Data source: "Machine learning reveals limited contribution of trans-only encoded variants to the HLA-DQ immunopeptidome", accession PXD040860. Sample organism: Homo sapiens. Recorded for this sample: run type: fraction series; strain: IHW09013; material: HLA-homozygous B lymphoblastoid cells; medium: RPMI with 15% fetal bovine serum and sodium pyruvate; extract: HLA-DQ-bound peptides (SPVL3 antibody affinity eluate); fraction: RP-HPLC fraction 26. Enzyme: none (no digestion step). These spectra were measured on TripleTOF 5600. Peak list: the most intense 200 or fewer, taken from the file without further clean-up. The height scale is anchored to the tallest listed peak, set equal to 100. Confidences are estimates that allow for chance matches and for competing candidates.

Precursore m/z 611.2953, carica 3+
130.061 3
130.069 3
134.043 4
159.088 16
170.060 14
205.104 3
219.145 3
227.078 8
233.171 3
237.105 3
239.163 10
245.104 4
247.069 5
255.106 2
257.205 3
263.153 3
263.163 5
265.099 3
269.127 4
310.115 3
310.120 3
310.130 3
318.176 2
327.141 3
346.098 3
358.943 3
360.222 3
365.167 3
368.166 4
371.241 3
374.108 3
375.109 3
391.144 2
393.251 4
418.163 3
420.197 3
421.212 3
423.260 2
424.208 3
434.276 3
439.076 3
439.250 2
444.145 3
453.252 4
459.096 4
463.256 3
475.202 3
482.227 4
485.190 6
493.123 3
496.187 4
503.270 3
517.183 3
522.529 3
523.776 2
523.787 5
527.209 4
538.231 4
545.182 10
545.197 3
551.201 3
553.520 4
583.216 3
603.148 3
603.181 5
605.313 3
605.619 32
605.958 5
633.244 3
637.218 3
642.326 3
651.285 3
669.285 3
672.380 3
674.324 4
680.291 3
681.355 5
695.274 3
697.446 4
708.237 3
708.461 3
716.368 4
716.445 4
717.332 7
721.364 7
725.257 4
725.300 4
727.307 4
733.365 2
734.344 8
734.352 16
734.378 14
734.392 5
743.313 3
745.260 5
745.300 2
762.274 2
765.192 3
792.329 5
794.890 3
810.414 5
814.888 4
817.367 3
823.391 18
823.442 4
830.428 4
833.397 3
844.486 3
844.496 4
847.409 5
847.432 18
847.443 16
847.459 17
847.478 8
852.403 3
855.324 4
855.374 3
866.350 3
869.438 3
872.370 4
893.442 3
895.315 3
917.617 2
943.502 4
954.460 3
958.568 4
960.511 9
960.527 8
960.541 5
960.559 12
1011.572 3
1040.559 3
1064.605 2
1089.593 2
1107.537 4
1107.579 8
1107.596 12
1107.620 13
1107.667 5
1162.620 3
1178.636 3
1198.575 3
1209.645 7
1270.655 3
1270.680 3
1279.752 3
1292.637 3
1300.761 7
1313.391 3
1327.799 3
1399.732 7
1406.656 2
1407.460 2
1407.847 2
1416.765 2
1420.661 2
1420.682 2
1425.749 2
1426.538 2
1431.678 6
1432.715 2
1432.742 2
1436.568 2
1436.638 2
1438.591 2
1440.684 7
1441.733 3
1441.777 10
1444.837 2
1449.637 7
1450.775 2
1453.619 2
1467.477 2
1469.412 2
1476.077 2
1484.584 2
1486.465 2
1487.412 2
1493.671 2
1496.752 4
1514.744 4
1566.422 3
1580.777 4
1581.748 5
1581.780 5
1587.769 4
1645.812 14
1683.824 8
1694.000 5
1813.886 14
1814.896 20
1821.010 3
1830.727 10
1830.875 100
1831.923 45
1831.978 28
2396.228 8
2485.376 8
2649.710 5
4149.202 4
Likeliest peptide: WGM(ox)NGYFLIERGKNM, probability 99%
Modified residues: oxidation on M3
Chemical formula: C82H122N22O22S2
Precursor error: +5.2 ppm
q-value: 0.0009
Order not fixed by the main ion series: N4-G5, R11-G12, K13-M15
Fragment matches: parent-NH3 3+ 605.619; y14 2+ 823.391; y7 847.443; a1 159.088; y6 734.352; y14 1645.812; y9 1107.596; y12 1441.777; b5-NH3 545.182; y8 960.527; y6-NH3 717.332; b12 1440.684; y12 2+ 721.364; parent-NH3 3+ iso1 605.958; y2-NH3 247.069; y14-CH4SO 1581.780; y8-NH3 943.502; y14-NH3 2+ 814.888; b7 872.370; y7-NH3 830.428; b6 725.257; b7-NH3 855.324; y6-H2O 716.368; b3-CH4SO 327.141; y13 2+ 794.890; b14-NH3 2+ 833.397; b6-NH3 708.237; y5 605.313; y10 1270.655; y9-H2O 1089.593; b3 391.144